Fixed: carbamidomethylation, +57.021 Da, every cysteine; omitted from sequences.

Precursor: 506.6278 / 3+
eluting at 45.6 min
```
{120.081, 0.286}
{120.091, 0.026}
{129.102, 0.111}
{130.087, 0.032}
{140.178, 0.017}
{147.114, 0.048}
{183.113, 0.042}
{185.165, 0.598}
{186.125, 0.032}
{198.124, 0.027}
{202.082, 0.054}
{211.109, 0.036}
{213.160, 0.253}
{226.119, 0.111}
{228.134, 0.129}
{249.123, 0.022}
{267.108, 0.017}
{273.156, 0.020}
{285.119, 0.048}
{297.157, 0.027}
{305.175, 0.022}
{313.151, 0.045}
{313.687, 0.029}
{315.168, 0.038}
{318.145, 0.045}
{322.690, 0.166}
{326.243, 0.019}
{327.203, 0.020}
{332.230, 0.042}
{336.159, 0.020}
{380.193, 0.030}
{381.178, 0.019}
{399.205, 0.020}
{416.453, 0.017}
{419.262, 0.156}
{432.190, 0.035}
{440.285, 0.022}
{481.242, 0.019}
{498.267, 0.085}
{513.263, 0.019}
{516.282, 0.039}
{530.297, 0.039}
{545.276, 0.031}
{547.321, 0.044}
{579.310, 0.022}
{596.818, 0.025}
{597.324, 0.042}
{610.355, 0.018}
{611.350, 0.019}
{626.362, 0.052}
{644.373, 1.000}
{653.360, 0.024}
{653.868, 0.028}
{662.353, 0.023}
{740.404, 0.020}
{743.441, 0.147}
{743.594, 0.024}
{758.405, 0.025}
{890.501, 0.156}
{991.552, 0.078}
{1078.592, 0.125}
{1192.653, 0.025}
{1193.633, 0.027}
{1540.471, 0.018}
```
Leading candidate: LVLNSTFVPQSGKK 99%
Modifications: none | Monoisotopic mass: 1516.8613 Da | Share of listed intensity explained: 86% | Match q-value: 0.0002
Assignments:
```
{120.081, 0.286} F immonium
{120.091, 0.026} ?
{129.102, 0.111} y1-H2O
{130.087, 0.032} y1-NH3
{140.178, 0.017} ?
{147.114, 0.048} y1
{183.113, 0.042} ?
{185.165, 0.598} a2
{186.125, 0.032} GK internal
{198.124, 0.027} PQ-CO internal
{202.082, 0.054} NS internal
{211.109, 0.036} ?
{213.160, 0.253} b2
{226.119, 0.111} PQ internal
{228.134, 0.129} LN internal
{249.123, 0.022} TF internal
{267.108, 0.017} ?
{273.156, 0.020} SGK internal
{285.119, 0.048} ?
{297.157, 0.027} LNS-H2O internal
{305.175, 0.022} ?
{313.151, 0.045} PQS internal
{313.687, 0.029} y6-H2O^2
{315.168, 0.038} LNS internal
{318.145, 0.045} ?
{322.690, 0.166} y6^2
{326.243, 0.019} b3
{327.203, 0.020} VLN internal
{332.230, 0.042} y3
{336.159, 0.020} ?
{380.193, 0.030} ?
{381.178, 0.019} ?
{399.205, 0.020} ?
{416.453, 0.017} ?
{419.262, 0.156} y4
{432.190, 0.035} ?
{440.285, 0.022} b4
{481.242, 0.019} ?
{498.267, 0.085} PQSGK internal
{513.263, 0.019} ?
{516.282, 0.039} ?
{530.297, 0.039} y5-NH3
{545.276, 0.031} ?
{547.321, 0.044} y5
{579.310, 0.022} ?
{596.818, 0.025} y11^2
{597.324, 0.042} ?
{610.355, 0.018} b6-H2O
{611.350, 0.019} b6-NH3
{626.362, 0.052} y6-H2O
{644.373, 1.000} y6
{653.360, 0.024} y12^2
{653.868, 0.028} y12^2 M+1
{662.353, 0.023} ?
{740.404, 0.020} ?
{743.441, 0.147} y7
{743.594, 0.024} ?
{758.405, 0.025} b7-NH3
{890.501, 0.156} y8
{991.552, 0.078} y9
{1078.592, 0.125} y10
{1192.653, 0.025} ?
{1193.633, 0.027} ?
{1540.471, 0.018} ?
```

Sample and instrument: The protease here was trypsin. The experiment used Q Exactive HF as its mass spectrometer.